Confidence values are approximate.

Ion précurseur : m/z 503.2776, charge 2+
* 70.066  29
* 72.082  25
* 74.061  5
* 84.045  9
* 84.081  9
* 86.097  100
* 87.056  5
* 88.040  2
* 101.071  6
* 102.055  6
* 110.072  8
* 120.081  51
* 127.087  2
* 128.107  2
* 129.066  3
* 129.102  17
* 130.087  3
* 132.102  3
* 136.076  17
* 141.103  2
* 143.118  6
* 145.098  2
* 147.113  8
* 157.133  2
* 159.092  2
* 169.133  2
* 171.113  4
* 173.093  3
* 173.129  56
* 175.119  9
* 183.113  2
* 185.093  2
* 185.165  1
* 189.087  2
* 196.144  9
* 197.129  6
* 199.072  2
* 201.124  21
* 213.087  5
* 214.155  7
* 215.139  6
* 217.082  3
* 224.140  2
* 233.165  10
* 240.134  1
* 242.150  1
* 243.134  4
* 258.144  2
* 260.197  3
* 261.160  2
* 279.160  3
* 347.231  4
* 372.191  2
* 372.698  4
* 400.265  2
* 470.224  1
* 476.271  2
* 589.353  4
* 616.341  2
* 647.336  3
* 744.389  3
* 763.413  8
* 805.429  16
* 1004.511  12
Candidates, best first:
1. SLSELESLK (confident)
Calculated monoisotopic mass: 1004.5390 Da
Mass error: +1.6 ppm
Bond coverage: 6 of 8
From protein: Oxysterol-binding protein 1 (Osbp, Q3B7Z2)
Location: 236-244
Taxon: Mus musculus
Precursor neutral mass: 1004.541 Da
Assignments: 147.113 -> y1, 260.197 -> y2, 347.231 -> y3, 476.271 -> y4, 589.353 -> y5, 805.429 -> y7, 201.124 -> b2, 129.102 -> y1-H2O, 130.087 -> y1-NH3, 183.113 -> b2-H2O, 173.129 -> a2, 84.045 -> imm. E-H2O, 84.081 -> imm. K-NH3, 86.097 -> imm. L/I, 102.055 -> imm. E

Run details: The sample was sourced from Mus musculus. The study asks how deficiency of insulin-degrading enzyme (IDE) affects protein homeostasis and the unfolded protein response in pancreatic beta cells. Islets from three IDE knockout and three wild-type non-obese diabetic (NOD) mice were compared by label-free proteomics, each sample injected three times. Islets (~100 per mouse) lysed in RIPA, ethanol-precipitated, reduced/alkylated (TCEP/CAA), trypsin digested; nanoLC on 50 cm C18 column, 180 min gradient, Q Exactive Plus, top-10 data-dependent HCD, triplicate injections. Sample details: strain: NOD; material: pancreatic islets. Enzyme used for proteolysis: trypsin. The peak lists were processed by MaxQuant, which moves fragments of known charge to their 1+ m/z.